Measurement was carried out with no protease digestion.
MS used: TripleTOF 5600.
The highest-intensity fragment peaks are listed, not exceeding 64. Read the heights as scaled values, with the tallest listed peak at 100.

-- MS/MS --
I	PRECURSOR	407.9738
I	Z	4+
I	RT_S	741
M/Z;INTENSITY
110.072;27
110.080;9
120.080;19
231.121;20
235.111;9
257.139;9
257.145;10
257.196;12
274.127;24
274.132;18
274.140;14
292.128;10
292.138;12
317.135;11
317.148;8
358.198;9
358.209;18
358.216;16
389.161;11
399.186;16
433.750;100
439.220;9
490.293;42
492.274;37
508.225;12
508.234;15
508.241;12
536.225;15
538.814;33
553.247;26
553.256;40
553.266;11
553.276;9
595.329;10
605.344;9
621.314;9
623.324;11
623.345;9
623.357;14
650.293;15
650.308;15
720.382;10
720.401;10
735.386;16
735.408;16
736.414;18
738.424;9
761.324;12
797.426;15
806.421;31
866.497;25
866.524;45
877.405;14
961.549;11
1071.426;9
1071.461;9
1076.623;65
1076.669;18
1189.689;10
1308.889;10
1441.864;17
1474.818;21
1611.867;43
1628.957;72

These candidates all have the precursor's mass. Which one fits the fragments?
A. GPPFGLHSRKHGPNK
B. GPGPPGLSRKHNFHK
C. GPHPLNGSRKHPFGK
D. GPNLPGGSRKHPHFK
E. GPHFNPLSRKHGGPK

Best fit: E

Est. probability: 99%
Fragment annotation: 110.072 -> Imm-H | 120.080 -> Imm-F | 274.132 -> b3-18 | 292.138 -> b3 | 317.148 -> b6-17^2 | 358.209 -> y4 | 433.750 -> y8^2 | 439.220 -> b4 | 490.293 -> y9^2 | 492.274 -> y13^3 | 536.225 -> b5-17 | 538.814 -> y10^2 | 553.256 -> b5 | 623.357 -> y6 | 650.308 -> b6 | 866.497 -> y8 | 961.549 -> y9-18 | 1076.623 -> y10 | 1474.818 -> y13